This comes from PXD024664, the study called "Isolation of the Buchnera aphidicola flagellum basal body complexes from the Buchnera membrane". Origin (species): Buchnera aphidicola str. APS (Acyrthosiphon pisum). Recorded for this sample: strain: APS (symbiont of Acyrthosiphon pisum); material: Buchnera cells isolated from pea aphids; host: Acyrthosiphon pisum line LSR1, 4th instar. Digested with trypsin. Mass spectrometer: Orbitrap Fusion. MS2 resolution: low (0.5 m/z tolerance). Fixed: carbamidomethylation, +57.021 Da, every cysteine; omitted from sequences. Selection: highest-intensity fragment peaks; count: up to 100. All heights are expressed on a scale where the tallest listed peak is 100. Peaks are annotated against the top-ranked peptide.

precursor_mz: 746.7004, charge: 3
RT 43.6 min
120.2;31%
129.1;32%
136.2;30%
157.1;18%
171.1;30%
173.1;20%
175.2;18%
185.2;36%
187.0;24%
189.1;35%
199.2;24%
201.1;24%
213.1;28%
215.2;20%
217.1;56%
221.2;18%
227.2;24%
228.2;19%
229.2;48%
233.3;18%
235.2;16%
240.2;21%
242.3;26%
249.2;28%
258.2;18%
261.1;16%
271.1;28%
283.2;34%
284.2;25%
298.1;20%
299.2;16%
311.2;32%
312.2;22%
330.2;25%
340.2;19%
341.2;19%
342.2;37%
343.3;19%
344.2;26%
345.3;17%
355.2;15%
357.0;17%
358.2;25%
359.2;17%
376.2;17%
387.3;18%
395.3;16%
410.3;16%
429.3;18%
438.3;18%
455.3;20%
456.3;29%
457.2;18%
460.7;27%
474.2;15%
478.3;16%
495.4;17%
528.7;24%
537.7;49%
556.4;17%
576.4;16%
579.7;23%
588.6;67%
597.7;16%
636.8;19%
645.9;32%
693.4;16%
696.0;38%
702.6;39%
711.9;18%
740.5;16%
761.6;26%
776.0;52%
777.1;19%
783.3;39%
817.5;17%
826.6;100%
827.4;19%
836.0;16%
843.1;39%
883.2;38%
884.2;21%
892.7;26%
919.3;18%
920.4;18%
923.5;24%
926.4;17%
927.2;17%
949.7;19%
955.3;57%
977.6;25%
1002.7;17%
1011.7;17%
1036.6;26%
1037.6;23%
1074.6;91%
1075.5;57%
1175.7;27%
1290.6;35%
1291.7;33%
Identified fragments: 175.2 [y1 +R]; 478.3 [y4 +TAM]; 783.3 [y7 +SAF]; 977.6 [y9 +GH]; 1074.6 [y10 +P]; 537.7 [y10++]; 1175.7 [y11 +T]; 588.6 [y11++]; 1290.6 [y12 +D]; 645.9 [y12++]; 702.6 [y13++ +L]; 776.0 [y14++ +F]; 826.6 [y15++ +T]; 883.2 [y16++ +I]; 926.4 [y17++ +S]; 955.3 [y18++ +G]; 1011.7 [y19++ +L]; 217.1 [b2 +TD]; 330.2 [b3 +L]; 474.2 [b5 +GS]; 189.1 [a2]; 817.5 [b8-H2O or y15-H2O++]; 120.2 [imm. F]; 1075.5 [y10 isotope]; 1291.7 [y12 isotope]
Rank 1: TDLGSITFLDTPGHSAFTAMR 0.99
Chemical formula: C98H152N26O32S; Calculated monoisotopic mass: 2237.0787 Da; Precursor mass error: +0.3 ppm; Explained intensity: 37%; Bond coverage: 14 of 20; Order not fixed by the main ion series: T1-D2, G13-H14, S15-F17, T18-M20